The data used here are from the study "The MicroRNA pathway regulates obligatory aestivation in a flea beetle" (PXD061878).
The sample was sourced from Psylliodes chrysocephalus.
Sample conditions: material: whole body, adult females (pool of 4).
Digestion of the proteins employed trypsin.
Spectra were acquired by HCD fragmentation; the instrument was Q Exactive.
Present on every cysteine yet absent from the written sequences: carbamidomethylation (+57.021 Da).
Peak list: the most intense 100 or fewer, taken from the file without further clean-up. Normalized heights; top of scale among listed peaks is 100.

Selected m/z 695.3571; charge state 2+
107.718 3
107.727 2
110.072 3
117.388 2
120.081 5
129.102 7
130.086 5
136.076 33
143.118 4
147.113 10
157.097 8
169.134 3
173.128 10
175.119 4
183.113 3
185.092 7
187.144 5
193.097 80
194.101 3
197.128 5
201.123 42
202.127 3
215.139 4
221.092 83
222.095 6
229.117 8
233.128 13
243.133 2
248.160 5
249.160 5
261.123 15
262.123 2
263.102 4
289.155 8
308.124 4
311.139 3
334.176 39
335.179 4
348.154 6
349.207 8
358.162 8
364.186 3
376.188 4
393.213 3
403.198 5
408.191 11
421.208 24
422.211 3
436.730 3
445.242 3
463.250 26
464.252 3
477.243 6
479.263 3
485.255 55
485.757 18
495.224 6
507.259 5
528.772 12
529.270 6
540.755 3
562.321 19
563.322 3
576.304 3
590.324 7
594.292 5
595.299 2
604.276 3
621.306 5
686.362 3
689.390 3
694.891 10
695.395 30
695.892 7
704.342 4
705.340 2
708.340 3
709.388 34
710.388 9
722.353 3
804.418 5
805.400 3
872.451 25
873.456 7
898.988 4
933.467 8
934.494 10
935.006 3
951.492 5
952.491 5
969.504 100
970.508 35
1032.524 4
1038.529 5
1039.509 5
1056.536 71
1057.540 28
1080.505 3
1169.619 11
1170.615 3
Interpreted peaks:
- y1, 147.113
- y2, 248.160
- y3, 349.207
- y4, 463.250
- y5, 562.321
- y6, 709.388
- y7, 872.451
- y7^2+, 436.730
- y8, 969.504
- y8^2+, 485.255
- y9, 1056.536
- y9^2+, 528.772
- y10, 1169.619
- b2, 221.092
- b3, 334.176
- b4, 421.208
- y1-H2O, 129.102
- y1-NH3, 130.086
- y4-H2O, 445.242
- y8-H2O, 951.492
- y9-H2O, 1038.529
- y9-NH3, 1039.509
- y10-H2O^2+, 576.304
- b4-H2O, 403.198
- a2, 193.097
- a4, 393.213
- int SP-CO, 157.097
- int IS-CO, 173.128
- int IS-H2O, 183.113
- int SP, 185.092
- int IS, 201.123
- int PY-CO, 233.128
- int PY, 261.123
- int YF, 311.139
- int SPY, 348.154
- int YIS, 364.186
- int PYF, 408.191
- int SPYF, 495.224
- int PYFV, 507.259
- int PYFVN, 621.306
- int PYFVNT, 722.353
- immonium F, 120.081
- immonium Y, 136.076
- a2 iso1, 194.101
- int IS iso1, 202.127
- b2 iso1, 222.095
- b3 iso1, 335.179
- b4 iso1, 422.211
- y4 iso1, 464.252
- y8^2+ iso1, 485.757
- y9^2+ iso1, 529.270
- y5 iso1, 563.322
- y6 iso1, 710.388
- y7 iso1, 873.456
- y8-H2O iso1, 952.491
- y8 iso1, 970.508
- y9 iso1, 1057.540
- y10 iso1, 1170.615
Matches:
* GYISPYFVNTTK: 0.99
Mods: none; Theoretical neutral mass: 1388.6976 Da; Mass error: +1.5 ppm; Intensity explained: 82%; Bond coverage: 10 of 11; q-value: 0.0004; Source protein: Heat shock protein 60 (PSYICH_LOCUS5793, A0A9P0CME0); Neutral mass: 1388.700 Da; Residues whose order the peaks leave open: G1-Y2